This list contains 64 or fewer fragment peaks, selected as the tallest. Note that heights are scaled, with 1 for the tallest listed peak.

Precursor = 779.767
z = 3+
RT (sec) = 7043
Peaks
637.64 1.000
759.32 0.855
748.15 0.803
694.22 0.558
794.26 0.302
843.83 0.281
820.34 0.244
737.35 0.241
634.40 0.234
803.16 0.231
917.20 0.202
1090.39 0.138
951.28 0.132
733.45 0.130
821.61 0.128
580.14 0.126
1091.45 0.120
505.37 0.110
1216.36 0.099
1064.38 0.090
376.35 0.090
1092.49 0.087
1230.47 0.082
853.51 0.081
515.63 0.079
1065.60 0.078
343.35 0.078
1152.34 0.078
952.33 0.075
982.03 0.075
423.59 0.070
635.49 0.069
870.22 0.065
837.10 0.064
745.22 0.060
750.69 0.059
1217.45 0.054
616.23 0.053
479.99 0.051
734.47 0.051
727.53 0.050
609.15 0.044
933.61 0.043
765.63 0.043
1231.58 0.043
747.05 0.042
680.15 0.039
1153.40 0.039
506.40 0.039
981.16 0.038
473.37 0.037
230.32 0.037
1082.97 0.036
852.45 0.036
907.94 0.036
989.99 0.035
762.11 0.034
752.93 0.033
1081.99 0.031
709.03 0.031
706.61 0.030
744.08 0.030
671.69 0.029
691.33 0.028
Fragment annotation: y1 +K(+229.16) (376.35); y2 +E (505.37); y3 +E (634.40); y4 +V (733.45); y5 +S (820.34); y6 +M (951.28); y7 +I (1064.38); y11^2 (747.05); y13^2 +K(+229.16)E (989.99); b4^2 (479.99); b6^2 +AE (580.14); b7^2 +D (637.64); b8^2 +I (694.22); b9^2 +M (759.32); b10^2 +S (803.16); b11^2 +V (852.45); b12^2 +E (917.20); b10-18^2 (794.26); b11-18^2 or b11-17^2 (843.83); y2 M+1 (506.40); y3 M+1 (635.49); y4 M+1 (734.47); y6 M+1 (952.33)
Best candidate: (+229.16)-EK(+229.16)ELAEDIMSVEEK(+229.16)
Estimated confidence: 99%
Chemical formula: C93[13C]12H176N19[15N]3O34S
Theoretical neutral mass: 2336.2754 Da
Organism: Homo sapiens
Order not shown by the fragments: K2-E3, A5-E6

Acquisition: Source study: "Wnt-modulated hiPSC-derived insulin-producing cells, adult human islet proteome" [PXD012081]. Sample source (organism): Homo sapiens. Experimental condition: run type: fraction series; material: hiPSC-derived pancreatic endocrine cells and adult pancreatic islets (mixed in TMT pool); extract: basic pH reversed-phase peptide fraction. Cleavage enzyme: trypsin. Fragment spectra were generated by CID and measured on Orbitrap Fusion. The fragment scans are low resolution (about ±0.5 m/z).